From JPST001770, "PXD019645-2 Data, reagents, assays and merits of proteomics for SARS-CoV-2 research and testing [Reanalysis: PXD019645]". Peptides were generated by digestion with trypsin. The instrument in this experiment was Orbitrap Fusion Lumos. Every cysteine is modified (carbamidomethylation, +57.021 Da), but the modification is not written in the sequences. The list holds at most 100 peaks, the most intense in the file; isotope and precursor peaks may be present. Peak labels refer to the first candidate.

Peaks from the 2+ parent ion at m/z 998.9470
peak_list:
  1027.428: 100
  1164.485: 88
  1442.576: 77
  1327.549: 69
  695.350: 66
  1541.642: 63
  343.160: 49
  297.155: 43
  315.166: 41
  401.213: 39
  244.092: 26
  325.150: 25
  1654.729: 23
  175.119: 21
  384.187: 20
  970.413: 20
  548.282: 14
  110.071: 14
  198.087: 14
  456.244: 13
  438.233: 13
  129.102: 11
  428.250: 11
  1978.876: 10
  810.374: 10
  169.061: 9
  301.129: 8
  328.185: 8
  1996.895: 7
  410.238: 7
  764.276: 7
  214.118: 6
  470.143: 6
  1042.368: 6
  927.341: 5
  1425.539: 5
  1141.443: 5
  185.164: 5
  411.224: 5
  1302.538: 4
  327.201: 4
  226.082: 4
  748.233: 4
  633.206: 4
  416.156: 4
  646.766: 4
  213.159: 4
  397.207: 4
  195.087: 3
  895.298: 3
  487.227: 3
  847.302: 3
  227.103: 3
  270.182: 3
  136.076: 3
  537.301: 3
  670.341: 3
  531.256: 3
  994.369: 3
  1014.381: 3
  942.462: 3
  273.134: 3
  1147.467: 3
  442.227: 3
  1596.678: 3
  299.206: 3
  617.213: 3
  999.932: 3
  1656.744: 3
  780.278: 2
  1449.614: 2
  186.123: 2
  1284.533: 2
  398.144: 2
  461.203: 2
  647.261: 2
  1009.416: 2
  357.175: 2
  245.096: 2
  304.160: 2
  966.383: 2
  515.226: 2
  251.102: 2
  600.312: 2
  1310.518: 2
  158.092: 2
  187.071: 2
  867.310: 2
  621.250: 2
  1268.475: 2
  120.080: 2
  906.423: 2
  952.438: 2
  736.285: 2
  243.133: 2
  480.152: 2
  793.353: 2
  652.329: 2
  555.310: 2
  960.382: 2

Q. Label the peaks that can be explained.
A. {"175.119": "y1 +R", "304.160": "y2 +E", "401.213": "y3 +P", "548.282": "y4 +F", "695.350": "y5 +F", "810.374": "y6 +D", "970.413": "y7 +C", "1027.428": "y8 +G", "1164.485": "y9 +H", "1327.549": "y10 +Y", "1442.576": "y11 +D", "1541.642": "y12 +V", "1654.729": "y13 +I", "187.071": "b2 +EG", "244.092": "b3 +G", "343.160": "b4 +V", "456.244": "b5 +I", "555.310": "b6 +V", "670.341": "b7 +D", "1302.538": "b12", "1449.614": "b13 +F", "1596.678": "b14 +F", "158.092": "y1-NH3", "384.187": "y3-NH3", "531.256": "y4-NH3", "793.353": "y6-NH3", "1009.416": "y8-H2O", "1147.467": "y9-NH3", "1310.518": "y10-NH3", "1425.539": "y11-NH3", "169.061": "b2-H2O", "226.082": "b3-H2O", "325.150": "b4-H2O", "438.233": "b5-H2O", "537.301": "b6-H2O", "652.329": "b7-H2O", "1284.533": "b12-H2O", "315.166": "a4", "428.250": "a5", "185.164": "int(VI-CO)", "195.087": "int(HG)", "213.159": "int(VI)", "214.118": "int(GGV)", "227.103": "int(PE)", "270.182": "int(GVI)", "273.134": "int(YH-CO)", "301.129": "int(YH)", "327.201": "int(GGVI)", "328.185": "int(IVD)", "416.156": "int(DYH)", "470.143": "int(HGCD)", "480.152": "int(GCDF)", "515.226": "int(VDYH)", "110.071": "Imm-H", "120.080": "Imm-F", "136.076": "Imm-Y", "245.096": "b3 iso1"}

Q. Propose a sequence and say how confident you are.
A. EGGVIVDYHGCDFFPER, 99%

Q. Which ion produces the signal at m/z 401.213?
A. What appears at m/z 401.213 is y3, namely the last 3 residues (PER), charge 1+.